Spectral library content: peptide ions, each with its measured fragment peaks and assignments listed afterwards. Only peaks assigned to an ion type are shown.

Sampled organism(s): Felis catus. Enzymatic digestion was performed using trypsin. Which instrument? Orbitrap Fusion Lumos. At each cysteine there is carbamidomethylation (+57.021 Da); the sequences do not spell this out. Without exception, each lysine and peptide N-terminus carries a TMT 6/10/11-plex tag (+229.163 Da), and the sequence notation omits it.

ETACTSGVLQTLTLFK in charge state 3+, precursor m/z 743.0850
101.070 = 4 immonium Q
120.080 = 4 immonium F
187.143 = 8 int. TL-CO
197.128 = 3 int. TL-H2O
212.102 = 10 int. QT-H2O
215.138 = 6 int. TL
230.113 = 4 int. QT
230.169 = 16 intact tag
242.149 = 10 int. LQ
325.186 = 13 int. LQT-H2O
343.197 = 6 int. LQT
359.212 = 4 b(1)
376.275 = 44 y(1)
460.259 = 4 b(2)
523.343 = 100 y(2)
531.296 = 15 b(3)
636.427 = 37 y(3)
663.332 = 3 a(4)
691.327 = 17 b(4)
719.463 = 3 y(4)-H2O
737.474 = 67 y(4)
792.374 = 14 b(5)
832.546 = 3 y(5)-H2O
850.557 = 20 y(5)
851.406 = 3 a(6)
861.396 = 3 b(6)-H2O
879.405 = 16 b(6)
918.415 = 9 b(7)-H2O
933.596 = 3 y(6)-H2O
936.427 = 90 b(7)
951.605 = 20 y(6)
1007.500 = 18 a(8)
1035.495 = 87 b(8)
1061.651 = 3 y(7)-H2O
1062.643 = 3 y(7)-NH3
1079.663 = 8 y(7)
1148.578 = 38 b(9)
1276.637 = 9 b(10)
1359.671 = 4 b(11)-H2O
Est. probability: 0.99